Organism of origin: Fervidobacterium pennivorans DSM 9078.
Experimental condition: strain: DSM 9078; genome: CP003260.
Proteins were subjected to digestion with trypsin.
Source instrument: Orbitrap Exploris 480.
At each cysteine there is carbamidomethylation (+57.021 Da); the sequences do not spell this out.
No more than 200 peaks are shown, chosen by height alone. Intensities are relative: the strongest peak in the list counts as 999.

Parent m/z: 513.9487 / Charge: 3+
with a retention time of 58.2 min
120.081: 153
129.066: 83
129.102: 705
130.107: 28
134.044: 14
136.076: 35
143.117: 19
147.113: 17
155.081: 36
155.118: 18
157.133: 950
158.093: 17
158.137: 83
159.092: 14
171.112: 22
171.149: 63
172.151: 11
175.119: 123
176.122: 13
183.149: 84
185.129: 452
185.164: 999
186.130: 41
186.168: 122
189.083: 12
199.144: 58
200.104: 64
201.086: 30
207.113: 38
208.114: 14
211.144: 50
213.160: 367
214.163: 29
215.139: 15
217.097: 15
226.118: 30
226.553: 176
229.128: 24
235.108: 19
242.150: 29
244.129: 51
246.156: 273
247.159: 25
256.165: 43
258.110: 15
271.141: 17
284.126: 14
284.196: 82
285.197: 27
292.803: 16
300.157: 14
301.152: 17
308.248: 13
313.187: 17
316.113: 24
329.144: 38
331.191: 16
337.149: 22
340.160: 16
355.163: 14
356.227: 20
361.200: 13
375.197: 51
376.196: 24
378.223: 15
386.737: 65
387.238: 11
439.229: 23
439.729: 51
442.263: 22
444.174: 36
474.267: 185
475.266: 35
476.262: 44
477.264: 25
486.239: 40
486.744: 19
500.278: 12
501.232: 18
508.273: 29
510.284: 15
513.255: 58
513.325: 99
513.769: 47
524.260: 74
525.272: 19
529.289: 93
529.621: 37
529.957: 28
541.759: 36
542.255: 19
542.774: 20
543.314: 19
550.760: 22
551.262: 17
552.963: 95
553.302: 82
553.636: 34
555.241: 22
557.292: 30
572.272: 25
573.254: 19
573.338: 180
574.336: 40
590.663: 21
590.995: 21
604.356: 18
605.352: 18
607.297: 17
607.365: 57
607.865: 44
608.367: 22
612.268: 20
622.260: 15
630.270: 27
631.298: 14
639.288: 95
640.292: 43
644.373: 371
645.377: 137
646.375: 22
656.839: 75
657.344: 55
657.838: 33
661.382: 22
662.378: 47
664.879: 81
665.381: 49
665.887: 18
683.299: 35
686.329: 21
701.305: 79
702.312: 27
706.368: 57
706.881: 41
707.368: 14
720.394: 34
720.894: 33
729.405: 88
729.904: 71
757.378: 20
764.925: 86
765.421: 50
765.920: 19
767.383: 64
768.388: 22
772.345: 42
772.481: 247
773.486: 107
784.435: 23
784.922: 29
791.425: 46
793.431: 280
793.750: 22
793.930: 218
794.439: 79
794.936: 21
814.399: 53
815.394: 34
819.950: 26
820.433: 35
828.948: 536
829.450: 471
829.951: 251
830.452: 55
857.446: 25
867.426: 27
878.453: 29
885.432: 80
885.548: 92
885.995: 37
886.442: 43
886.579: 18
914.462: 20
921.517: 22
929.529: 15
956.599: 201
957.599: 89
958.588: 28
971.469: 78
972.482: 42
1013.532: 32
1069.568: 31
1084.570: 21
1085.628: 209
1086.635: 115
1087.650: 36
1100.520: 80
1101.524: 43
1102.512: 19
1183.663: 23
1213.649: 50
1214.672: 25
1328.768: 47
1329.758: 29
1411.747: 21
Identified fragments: 175.119: y1 +R | 361.200: y2 +W | 524.260: y3 +Y | 639.288: y4 +D | 767.383: y5 +K | 914.462: y6 +F | 971.469: y7 +G | 486.239: y7 2+ | 1100.520: y8 +E | 550.760: y8 2+ | 607.297: y9 2+ +L | 656.839: y10 2+ +V | 1411.747: y11 +V | 706.368: y11 2+ | 158.093: y1-NH3 | 622.260: y4-NH3 | 541.759: y8-H2O 2+ | 211.144: b2-NH3 | 155.118: b3-H2O 2+ | 378.223: b7-H2O 2+ | 500.278: b9-NH3 2+ | 508.273: prec-NH3 3+ | 120.081: Imm-F | 136.076: Imm-Y | 159.092: Imm-W | 176.122: y1 13C | 486.744: y7 2+ 13C | 542.255: y8-H2O 2+ 13C | 551.262: y8 2+ 13C | 640.292: y4 13C | 657.344: y10 2+ 13C | 768.388: y5 13C | 1101.524: y8 13C
Interpretation: KVVLEGFKDYWR, 90%
PTMs: none
Monoisotopic mass: 1538.8245 Da
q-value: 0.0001
Protein match: ABC-type dipeptide transport system, periplasmic component (Ferpe_2007, H9UEW1)
Location: 268-279
Observed mass: 1538.824 Da